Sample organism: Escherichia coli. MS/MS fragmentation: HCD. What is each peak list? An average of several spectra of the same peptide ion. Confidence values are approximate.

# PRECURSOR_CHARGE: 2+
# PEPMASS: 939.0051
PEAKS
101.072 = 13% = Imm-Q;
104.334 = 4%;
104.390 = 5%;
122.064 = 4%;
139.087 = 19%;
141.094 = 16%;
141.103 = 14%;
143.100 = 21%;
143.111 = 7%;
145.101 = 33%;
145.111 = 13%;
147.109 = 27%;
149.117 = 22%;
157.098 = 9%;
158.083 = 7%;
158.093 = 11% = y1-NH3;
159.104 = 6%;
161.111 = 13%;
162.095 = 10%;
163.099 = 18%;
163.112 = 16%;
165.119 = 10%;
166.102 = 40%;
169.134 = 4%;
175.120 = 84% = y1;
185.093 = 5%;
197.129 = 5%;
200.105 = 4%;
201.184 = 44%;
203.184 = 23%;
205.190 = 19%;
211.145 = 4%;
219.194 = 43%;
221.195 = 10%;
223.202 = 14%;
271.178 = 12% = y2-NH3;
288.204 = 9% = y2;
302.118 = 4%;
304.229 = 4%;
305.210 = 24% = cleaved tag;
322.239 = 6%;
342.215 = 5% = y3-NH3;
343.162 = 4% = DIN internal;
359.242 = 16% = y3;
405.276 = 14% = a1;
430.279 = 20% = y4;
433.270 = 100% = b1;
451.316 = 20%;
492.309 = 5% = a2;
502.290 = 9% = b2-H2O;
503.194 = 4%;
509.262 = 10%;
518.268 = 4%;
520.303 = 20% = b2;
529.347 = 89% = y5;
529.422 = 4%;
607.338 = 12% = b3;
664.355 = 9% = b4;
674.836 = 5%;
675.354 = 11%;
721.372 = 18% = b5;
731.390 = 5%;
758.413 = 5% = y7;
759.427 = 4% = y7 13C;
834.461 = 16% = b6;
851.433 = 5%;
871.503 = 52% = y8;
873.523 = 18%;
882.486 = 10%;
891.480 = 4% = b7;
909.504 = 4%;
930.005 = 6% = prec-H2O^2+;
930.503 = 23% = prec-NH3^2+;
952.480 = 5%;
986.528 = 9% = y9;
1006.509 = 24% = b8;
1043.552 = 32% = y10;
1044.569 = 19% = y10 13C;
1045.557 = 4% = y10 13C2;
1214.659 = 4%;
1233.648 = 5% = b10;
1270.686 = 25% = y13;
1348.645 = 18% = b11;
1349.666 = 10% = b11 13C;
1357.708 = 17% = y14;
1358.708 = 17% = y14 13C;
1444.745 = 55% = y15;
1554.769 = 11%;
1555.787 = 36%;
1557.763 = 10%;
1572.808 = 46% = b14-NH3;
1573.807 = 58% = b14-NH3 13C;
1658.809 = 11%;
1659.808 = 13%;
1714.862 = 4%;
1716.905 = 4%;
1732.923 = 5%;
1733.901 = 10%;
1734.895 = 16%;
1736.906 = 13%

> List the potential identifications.
[+304.2054]-QSSGGIGDINDVAALR
Certainty: firm

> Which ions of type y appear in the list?
y1, y2, y3, y4, y5, y7, y8, y9, y10, y13, y14 and y15.

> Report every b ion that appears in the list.
b1, b2, b3, b4, b5, b6, b7, b8, b10 and b11.

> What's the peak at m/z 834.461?
The signal at m/z 834.461 is annotated b6: the first 6 residues (QSSGGI), charge 1+.